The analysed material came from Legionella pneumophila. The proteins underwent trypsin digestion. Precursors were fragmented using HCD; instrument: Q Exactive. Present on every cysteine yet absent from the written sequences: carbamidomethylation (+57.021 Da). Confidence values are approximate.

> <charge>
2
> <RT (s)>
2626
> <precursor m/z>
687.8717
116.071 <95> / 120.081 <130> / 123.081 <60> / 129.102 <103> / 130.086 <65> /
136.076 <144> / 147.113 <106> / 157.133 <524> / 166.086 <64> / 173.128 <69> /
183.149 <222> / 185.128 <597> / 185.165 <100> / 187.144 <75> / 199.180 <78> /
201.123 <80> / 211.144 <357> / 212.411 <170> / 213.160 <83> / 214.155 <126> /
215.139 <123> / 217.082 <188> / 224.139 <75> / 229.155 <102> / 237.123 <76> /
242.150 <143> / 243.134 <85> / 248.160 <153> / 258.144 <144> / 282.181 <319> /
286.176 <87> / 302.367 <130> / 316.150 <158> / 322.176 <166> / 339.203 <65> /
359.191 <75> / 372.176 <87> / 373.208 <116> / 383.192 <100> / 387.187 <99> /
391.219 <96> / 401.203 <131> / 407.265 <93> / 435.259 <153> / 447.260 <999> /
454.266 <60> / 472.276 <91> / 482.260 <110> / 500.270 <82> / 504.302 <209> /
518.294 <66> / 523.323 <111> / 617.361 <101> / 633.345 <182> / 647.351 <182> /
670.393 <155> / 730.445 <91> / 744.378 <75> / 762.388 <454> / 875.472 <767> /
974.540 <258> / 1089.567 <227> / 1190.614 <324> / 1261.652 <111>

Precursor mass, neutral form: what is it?
1373.729 Da = 2 × (m/z − 1.00728).

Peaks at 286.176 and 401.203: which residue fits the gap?
The step is 115.027; aspartate (D) has residue mass 115.027 and matches it.

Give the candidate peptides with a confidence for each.
LATDVIEELE[+14.0157]TK
Match confidence: 90%

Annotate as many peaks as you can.
875.472	y7
185.128	b2
157.133	a2
762.388	y6
1190.614	y10
974.540	y8
1089.567	y9
504.302	y4
217.082	int. TD
633.345	y5
316.150	int. TDV
248.160	y2
401.203	b4
215.139	int. IE-CO
373.208	y3-H2O
1261.652	y11
482.260	b5-H2O
147.113	y1
129.102	y1-H2O
383.192	b4-H2O
185.165	int. VI-CO
387.187	int. ATDV
391.219	y3
472.276	a5
372.176	int. IEE
286.176	b3
243.134	int. IE
213.160	int. VI
500.270	b5
744.378	y6-H2O
130.086	y1-NH3

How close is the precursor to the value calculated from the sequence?
The deviation from the calculated m/z of 687.8718 is -0.1 ppm.